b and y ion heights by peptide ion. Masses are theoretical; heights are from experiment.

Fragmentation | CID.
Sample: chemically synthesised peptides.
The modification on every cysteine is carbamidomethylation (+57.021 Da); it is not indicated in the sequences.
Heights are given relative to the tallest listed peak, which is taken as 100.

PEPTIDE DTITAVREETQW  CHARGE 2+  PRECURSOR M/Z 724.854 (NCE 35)
m/z 205.097 (3) y(1)
m/z 330.166 (4) b(3)
m/z 333.156 (12) y(2)
m/z 424.698 (2) y(6) 2+
m/z 431.214 (8) b(4)
m/z 434.203 (22) y(3)
m/z 443.735 (2) b(8) 2+
m/z 474.233 (2) y(7) 2+
m/z 502.251 (15) b(5)
m/z 508.256 (9) b(9) 2+
m/z 509.751 (3) y(8) 2+
m/z 558.780 (14) b(10) 2+
m/z 563.246 (6) y(4)
m/z 601.319 (34) b(6)
m/z 616.817 (11) y(10) 2+
m/z 622.810 (100) b(11) 2+
m/z 667.341 (7) y(11) 2+
m/z 692.289 (27) y(5)
m/z 757.420 (24) b(7)
m/z 848.390 (55) y(6)
m/z 886.463 (15) b(8)
m/z 947.458 (39) y(7)
m/z 1015.505 (79) b(9)
m/z 1018.495 (21) y(8)
m/z 1116.553 (44) b(10)
m/z 1119.543 (22) y(9)
m/z 1232.627 (1) y(10)
m/z 1244.612 (68) b(11)

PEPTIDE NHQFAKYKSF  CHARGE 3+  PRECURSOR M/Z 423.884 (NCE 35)
m/z 166.086 (14) y(1)
m/z 191.110 (1) y(3) 2+
m/z 252.109 (21) b(2)
m/z 253.118 (14) y(2)
m/z 264.122 (2) b(4) 2+
m/z 272.642 (6) y(4) 2+
m/z 299.640 (4) b(5) 2+
m/z 336.689 (11) y(5) 2+
m/z 363.688 (2) b(6) 2+
m/z 372.208 (9) y(6) 2+
m/z 380.168 (29) b(3)
m/z 381.213 (14) y(3)
m/z 445.219 (2) b(7) 2+
m/z 445.742 (8) y(7) 2+
m/z 509.771 (100) y(8) 2+
m/z 527.236 (28) b(4)
m/z 544.277 (53) y(4)
m/z 552.783 (13) b(9) 2+
m/z 578.301 (26) y(9) 2+
m/z 598.273 (16) b(5)
m/z 672.372 (14) y(5)
m/z 726.368 (4) b(6)
m/z 743.409 (4) y(6)
m/z 889.432 (2) b(7)
m/z 890.477 (1) y(7)

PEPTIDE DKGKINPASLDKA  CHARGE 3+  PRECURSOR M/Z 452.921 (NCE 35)
m/z 218.150 (11) y(2)
m/z 244.129 (13) b(2)
m/z 267.150 (1) y(5) 2+
m/z 271.668 (4) b(5) 2+
m/z 328.690 (2) b(6) 2+
m/z 333.177 (11) y(3)
m/z 351.195 (43) y(7) 2+
m/z 377.216 (7) b(7) 2+
m/z 408.217 (4) y(8) 2+
m/z 412.735 (54) b(8) 2+
m/z 429.246 (54) b(4)
m/z 446.261 (5) y(4)
m/z 456.251 (1) b(9) 2+
m/z 464.759 (1) y(9) 2+
m/z 512.793 (23) b(10) 2+
m/z 533.293 (100) y(5)
m/z 542.330 (6) b(5)
m/z 557.317 (79) y(11) 2+
m/z 570.306 (87) b(11) 2+
m/z 604.330 (10) y(6)
m/z 621.364 (5) y(12) 2+
m/z 634.354 (13) b(12) 2+
m/z 656.373 (15) b(6)
m/z 701.383 (22) y(7)
m/z 815.426 (2) y(8)
m/z 824.462 (2) b(8)
m/z 928.510 (2) y(9)

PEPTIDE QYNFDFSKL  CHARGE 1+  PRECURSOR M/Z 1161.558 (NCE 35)
m/z 347.229 (11) y(3)
m/z 406.172 (4) b(3)
m/z 494.297 (100) y(4)
m/z 553.241 (9) b(4)
m/z 609.324 (45) y(5)
m/z 668.267 (26) b(5)
m/z 756.393 (34) y(6)
m/z 815.336 (49) b(6)
m/z 870.436 (66) y(7)
m/z 902.368 (51) b(7)
m/z 1030.463 (68) b(8)
m/z 1033.499 (13) y(8)

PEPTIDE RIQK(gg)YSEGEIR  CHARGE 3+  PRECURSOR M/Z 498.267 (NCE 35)
m/z 175.119 (6) y(1)
m/z 270.192 (10) b(2)
m/z 288.203 (28) y(2)
m/z 320.698 (9) b(4) 2+
m/z 345.674 (16) y(6) 2+
m/z 398.251 (86) b(3)
m/z 402.230 (15) b(5) 2+
m/z 417.246 (7) y(3)
m/z 427.206 (7) y(7) 2+
m/z 445.746 (38) b(6) 2+
m/z 474.267 (94) y(4)
m/z 510.267 (50) b(7) 2+
m/z 538.778 (3) b(8) 2+
m/z 548.275 (9) y(8) 2+
m/z 603.310 (87) y(5)
m/z 640.389 (12) b(4)
m/z 659.841 (1) b(10) 2+
m/z 668.846 (1) y(10) 2+
m/z 690.342 (100) y(6)
m/z 803.452 (11) b(5)
m/z 853.405 (11) y(7)
m/z 890.484 (2) b(6)

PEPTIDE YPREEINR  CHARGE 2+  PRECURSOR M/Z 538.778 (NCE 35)
m/z 175.119 (19) y(1)
m/z 289.162 (5) y(2)
m/z 402.246 (62) y(3)
m/z 408.720 (100) y(6) 2+
m/z 417.224 (19) b(3)
m/z 451.722 (10) b(7) 2+
m/z 457.246 (57) y(7) 2+
m/z 531.289 (38) y(4)
m/z 546.267 (14) b(4)
m/z 660.331 (67) y(5)
m/z 675.310 (57) b(5)
m/z 788.394 (19) b(6)
m/z 902.437 (43) b(7)

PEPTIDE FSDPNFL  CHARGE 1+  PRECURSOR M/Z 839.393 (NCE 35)
m/z 490.266 (43) y(4)
m/z 561.230 (8) b(5)
m/z 605.293 (14) y(5)
m/z 708.299 (100) b(6)

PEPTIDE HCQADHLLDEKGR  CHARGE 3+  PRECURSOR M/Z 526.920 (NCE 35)
m/z 232.140 (3) y(2)
m/z 298.097 (17) b(2)
m/z 359.198 (7) y(6) 2+
m/z 360.235 (20) y(3)
m/z 375.143 (100) b(6) 2+
m/z 415.740 (20) y(7) 2+
m/z 426.155 (7) b(3)
m/z 431.685 (40) b(7) 2+
m/z 484.270 (43) y(8) 2+
m/z 488.227 (20) b(8) 2+
m/z 489.278 (37) y(4)
m/z 497.193 (7) b(4)
m/z 545.740 (17) b(9) 2+
m/z 577.302 (7) y(10) 2+
m/z 604.305 (57) y(5)
m/z 610.262 (10) b(10) 2+
m/z 612.219 (47) b(5)
m/z 641.331 (17) y(11) 2+
m/z 674.309 (3) b(11) 2+
m/z 717.389 (93) y(6)
m/z 721.346 (73) y(12) 2+
m/z 749.278 (33) b(6)
m/z 830.473 (20) y(7)